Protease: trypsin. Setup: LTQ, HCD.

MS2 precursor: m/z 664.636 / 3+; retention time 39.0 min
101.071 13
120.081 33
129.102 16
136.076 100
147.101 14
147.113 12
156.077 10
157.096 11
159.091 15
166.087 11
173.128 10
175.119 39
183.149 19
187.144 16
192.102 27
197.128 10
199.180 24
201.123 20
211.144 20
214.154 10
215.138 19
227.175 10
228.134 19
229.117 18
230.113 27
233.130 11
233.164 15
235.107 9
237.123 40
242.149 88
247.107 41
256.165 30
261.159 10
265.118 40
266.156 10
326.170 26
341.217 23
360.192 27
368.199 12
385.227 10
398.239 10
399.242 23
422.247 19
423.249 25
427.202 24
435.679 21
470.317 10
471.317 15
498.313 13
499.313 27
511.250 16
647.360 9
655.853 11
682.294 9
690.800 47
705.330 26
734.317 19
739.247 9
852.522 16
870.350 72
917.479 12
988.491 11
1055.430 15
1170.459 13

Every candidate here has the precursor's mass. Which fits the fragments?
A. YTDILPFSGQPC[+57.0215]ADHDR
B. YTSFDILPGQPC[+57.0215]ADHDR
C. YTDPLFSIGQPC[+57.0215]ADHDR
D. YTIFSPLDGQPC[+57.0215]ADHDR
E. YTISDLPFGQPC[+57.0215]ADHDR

It is D, YTIFSPLDGQPC[+57.0215]ADHDR. Series b and y, matched ions: 6 for A, 6 for B, 6 for C, 9 for D and 6 for E.

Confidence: 0.99
Fragment matches:
mz,ion
101.07,immonium Q
120.08,immonium F
136.08,immonium Y
175.12,y1
237.12,a2
247.11,b2-H2O
265.12,b2
326.17,internal PLD
360.19,b3-H2O
427.20,y3
435.68,y7²⁺
511.25,internal PLDGQ
682.29,y12-NH3²⁺
690.80,y12²⁺
734.32,y13²⁺
870.35,y7
1055.43,y9
1170.46,y10